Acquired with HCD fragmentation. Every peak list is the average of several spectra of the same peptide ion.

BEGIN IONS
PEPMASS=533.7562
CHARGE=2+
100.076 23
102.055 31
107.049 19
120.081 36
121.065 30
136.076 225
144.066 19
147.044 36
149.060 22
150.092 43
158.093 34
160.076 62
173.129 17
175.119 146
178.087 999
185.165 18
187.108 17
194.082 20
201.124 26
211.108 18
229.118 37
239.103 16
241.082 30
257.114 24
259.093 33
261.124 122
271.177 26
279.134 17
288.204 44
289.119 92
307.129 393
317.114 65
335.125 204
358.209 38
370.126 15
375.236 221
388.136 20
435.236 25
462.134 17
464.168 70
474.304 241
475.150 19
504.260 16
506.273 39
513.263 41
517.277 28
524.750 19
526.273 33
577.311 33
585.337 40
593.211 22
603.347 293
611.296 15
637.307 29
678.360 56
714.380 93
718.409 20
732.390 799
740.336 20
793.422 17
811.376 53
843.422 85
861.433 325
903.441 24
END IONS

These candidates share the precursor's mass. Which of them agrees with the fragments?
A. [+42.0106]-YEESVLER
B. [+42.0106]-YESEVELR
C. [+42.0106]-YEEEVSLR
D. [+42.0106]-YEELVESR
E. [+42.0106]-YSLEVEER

Answer C: [+42.0106]-YEEEVSLR. The b and y ion matches total 6 for A, 5 for B, 10 for C, 6 for D and 2 for E.

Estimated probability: 0.99
Peak identities:
ion	m/z
y1	175.12
y2	288.20
y3	375.24
y4	474.30
y5	603.35
y6	732.39
y7	861.43
b2	335.13
b3	464.17
b4	593.21
y1-17	158.09
y2-17	271.18
y3-17	358.21
y5-18	585.34
y6-18	714.38
y7-18	843.42
b2-18	317.11
a1	178.09
a2	307.13
precursor-18^2	524.75
internal SL-28	173.13
internal VS	187.11
internal SL	201.12
internal EV-18	211.11
internal EV	229.12
internal EE-18	241.08
internal EE	259.09
internal EEE-18	370.13
internal EEE	388.14
Imm-E	102.06
Imm-Y	136.08